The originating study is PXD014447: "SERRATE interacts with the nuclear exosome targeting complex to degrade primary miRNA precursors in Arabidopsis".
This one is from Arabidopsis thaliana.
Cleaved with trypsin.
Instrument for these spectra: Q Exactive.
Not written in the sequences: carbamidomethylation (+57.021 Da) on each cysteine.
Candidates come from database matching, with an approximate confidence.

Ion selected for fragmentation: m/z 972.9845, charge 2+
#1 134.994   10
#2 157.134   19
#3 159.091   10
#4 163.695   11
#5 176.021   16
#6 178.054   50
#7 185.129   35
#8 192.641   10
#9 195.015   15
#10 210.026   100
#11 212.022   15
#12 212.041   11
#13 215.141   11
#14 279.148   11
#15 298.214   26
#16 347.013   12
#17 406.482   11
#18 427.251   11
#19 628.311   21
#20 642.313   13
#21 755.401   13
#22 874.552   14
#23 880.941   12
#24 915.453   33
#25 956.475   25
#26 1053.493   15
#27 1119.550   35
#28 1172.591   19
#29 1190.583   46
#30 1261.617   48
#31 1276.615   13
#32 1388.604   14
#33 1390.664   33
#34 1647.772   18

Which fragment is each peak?
y5 = 628.311; y8 +NTL = 956.475; y9 +Y = 1119.550; y10 +A = 1190.583; y11 +A = 1261.617; y12 +E = 1390.664; y14 +EQ = 1647.772; y15^2+ +L = 880.941; b2 +AL = 185.129; b3 +L = 298.214; b4 +E = 427.251; b7 +QEA = 755.401; y10-18 = 1172.591; a2 = 157.134; internal TL = 215.141

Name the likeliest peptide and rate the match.
ALLEQEAAYNTLSQEHK, near certain, 99%

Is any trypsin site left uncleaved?
None were missed.

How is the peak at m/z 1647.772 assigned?
m/z 1647.772, ion y14, the last 14 residues (EQEAAYNTLSQEHK), charge 1+.

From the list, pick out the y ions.
y5, y8, y9, y10, y11, y12, y14 and y15.